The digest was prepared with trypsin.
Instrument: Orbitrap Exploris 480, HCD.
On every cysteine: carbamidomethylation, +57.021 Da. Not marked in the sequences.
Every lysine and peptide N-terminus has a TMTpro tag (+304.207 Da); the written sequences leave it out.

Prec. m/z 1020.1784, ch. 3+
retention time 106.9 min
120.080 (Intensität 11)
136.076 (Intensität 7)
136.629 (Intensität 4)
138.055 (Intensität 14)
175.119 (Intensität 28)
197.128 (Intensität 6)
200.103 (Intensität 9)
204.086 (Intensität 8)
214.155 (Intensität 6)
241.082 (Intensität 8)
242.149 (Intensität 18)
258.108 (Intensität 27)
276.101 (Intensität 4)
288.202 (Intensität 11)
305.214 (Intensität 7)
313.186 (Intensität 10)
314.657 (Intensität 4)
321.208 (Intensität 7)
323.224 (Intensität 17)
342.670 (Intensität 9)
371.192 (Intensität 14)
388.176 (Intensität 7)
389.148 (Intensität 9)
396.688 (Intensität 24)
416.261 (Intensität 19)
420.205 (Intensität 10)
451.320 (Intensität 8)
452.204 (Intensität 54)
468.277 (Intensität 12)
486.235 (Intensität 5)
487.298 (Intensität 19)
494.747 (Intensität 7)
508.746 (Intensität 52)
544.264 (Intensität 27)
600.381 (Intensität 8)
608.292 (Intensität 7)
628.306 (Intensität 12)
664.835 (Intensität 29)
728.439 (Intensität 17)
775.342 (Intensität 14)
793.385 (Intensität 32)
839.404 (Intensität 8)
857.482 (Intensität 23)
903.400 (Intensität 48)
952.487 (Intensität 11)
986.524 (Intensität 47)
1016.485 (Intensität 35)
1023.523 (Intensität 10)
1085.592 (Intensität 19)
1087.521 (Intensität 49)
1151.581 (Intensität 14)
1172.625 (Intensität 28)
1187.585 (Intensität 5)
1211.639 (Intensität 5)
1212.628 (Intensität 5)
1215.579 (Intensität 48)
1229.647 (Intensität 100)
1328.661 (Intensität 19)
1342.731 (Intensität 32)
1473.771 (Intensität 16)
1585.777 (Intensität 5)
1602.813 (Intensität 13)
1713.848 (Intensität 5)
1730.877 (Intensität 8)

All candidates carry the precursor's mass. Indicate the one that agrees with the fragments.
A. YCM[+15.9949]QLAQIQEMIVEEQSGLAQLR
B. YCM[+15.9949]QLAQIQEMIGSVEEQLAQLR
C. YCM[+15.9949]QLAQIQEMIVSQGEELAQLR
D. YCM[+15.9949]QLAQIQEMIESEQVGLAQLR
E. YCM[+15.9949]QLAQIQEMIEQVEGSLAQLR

Answer: B

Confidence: almost certain
Interpreted peaks: 1229.647 y11, 1087.521 b6, 1215.579 b7, 903.400 b4, 986.524 y8, 1016.485 b5, 1342.731 y12, 175.119 y1, 1172.625 y10, 258.108 internal QE, 857.482 y7, 1328.661 b8, 416.261 y3, 487.298 y4, 1085.592 y9, 242.149 internal QL, 728.439 y6, 1473.771 y13, 775.342 b3, 371.192 internal IQE, 1151.581 b7-CH4SO, 1602.813 y14, 628.306 b2, 468.277 b1, 288.202 y2, 952.487 b5-CH4SO, 1023.523 b6-CH4SO, 313.186 internal QLA, 200.103 internal AQ, 389.148 internal QEM, 600.381 y5, 839.404 b4-CH4SO, 1730.877 y15, 305.214 whole tag, 136.076 Y immonium, 214.155 internal QL-CO, 1212.628 y11-NH3, 1211.639 y11-H2O, 1585.777 b10, 1187.585 a7, 1713.848 y15-NH3, 276.101 internal M[+15.9949]Q